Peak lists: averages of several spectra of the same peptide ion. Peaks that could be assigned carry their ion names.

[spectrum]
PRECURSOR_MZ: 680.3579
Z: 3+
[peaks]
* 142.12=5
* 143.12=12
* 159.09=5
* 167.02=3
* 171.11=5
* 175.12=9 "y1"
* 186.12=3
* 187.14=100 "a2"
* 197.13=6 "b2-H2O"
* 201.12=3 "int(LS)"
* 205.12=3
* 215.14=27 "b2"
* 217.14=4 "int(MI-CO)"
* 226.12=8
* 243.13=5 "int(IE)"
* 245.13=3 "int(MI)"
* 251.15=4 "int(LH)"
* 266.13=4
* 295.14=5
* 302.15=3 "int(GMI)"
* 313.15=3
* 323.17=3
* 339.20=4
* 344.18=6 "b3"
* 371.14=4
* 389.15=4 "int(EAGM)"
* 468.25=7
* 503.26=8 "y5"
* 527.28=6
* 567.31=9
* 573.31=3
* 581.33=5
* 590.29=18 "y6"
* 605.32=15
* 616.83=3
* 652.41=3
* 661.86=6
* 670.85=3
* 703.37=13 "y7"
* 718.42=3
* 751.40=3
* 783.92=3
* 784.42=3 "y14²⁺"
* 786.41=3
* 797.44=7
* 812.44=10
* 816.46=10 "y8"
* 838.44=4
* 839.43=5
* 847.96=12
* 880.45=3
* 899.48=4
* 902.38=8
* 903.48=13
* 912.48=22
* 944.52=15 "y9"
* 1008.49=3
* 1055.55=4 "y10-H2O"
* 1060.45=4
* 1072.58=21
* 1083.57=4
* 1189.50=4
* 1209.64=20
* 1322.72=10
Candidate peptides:
- TIEAGMILHQ[Deamidated]QLLSGAAER | fairly high
- TIEAGMILHQQ[Deamidated]LLSGAAER | very low
Same sequence; the site is what is uncertain.
Modified residues: deamidation on Q10
Calculated monoisotopic mass: 2038.0517 Da
Explained intensity: 45%
Bonds covered: 9 of 18
Protein match: RNA polymerase-associated protein RapA (rapA, P60240)
Protein positions: 184-202
Protein's organism: Escherichia coli
Order taken from the database: T1-I2, A4-G5, M6-Q10, G15-E18

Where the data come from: Source species: Escherichia coli. These are HCD spectra.